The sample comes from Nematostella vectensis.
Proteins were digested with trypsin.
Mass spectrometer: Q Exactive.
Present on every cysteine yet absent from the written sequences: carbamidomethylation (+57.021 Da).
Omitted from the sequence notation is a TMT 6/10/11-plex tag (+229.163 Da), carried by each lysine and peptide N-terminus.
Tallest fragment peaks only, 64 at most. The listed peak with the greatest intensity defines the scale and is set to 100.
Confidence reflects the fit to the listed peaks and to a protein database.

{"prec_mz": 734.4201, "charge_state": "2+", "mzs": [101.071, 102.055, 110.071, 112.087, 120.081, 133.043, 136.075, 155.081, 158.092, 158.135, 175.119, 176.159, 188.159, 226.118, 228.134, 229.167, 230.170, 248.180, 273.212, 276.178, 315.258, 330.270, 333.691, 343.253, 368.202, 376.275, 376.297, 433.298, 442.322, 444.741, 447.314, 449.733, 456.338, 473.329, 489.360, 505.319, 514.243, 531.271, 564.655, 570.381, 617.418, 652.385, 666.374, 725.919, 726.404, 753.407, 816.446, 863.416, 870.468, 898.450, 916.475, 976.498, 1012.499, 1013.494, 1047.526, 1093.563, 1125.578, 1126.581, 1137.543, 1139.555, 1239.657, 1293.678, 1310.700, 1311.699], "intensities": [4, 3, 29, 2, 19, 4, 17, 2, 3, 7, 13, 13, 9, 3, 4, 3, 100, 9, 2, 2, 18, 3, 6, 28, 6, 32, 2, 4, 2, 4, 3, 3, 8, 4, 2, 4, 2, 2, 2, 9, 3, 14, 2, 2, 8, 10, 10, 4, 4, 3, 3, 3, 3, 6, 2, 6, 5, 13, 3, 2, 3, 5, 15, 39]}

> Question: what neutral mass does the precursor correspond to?
It comes to 1466.826 Da, via (m/z − 1.00728) × 2.

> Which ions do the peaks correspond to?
{"y1 +K": 376.275, "y2 +E": 505.319, "y3 +F": 652.385, "y5 +MD": 898.450, "y5^2+": 449.733, "y6 +N": 1012.499, "y7 +L": 1125.578, "b1 +I": 343.253, "b2 +L": 456.338, "b3 +N": 570.381, "b5 +MD": 816.446, "a1": 315.258, "imm E": 102.055, "imm F": 120.081, "tag ion": 230.170}

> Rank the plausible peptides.
ILNMDFEK, 0.99

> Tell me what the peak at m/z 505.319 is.
m/z: 505.319 | Ion: y2 | Description: the last 2 residues (EK), charge 1+